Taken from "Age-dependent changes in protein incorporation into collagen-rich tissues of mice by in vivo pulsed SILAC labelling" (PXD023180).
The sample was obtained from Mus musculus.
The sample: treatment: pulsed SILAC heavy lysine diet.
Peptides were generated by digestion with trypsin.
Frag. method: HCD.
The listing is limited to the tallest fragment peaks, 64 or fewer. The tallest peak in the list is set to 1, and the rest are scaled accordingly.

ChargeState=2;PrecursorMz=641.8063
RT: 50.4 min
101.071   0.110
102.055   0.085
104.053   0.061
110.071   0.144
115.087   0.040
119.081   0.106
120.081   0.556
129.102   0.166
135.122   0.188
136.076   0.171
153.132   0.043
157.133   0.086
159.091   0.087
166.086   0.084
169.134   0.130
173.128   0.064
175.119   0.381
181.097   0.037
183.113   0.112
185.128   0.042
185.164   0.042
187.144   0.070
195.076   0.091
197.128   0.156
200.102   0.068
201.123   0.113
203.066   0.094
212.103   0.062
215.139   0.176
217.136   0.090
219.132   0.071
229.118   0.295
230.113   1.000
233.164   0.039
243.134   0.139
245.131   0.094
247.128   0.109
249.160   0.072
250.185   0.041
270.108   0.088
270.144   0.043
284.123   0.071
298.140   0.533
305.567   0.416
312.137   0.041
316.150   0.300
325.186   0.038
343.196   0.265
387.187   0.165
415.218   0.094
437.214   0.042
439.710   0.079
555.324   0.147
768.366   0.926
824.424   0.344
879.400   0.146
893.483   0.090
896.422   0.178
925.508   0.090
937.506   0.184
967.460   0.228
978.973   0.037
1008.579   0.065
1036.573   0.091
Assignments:
m/z 175.12: y_1
m/z 437.21: y_3
m/z 768.37: y_6
m/z 896.42: y_7
m/z 967.46: y_8
m/z 203.07: b_2
m/z 316.15: b_3
m/z 387.19: b_4
m/z 879.40: y_7-17
m/z 439.71: y_7-18^2
m/z 298.14: b_3-18
m/z 101.07: immonium Q
m/z 120.08: immonium F
Sequence: DSLAQPSFFDR
Match probability: 99%
Precursor mass error: -0.7 ppm
Protein match: Collagen alpha-2(VI) chain (Col6a2, Q02788)
Residues: 1018-1028
Protein's organism: Mus musculus
Precursor neutral mass: 1281.598 Da
Cleavage: one end was not made by the enzyme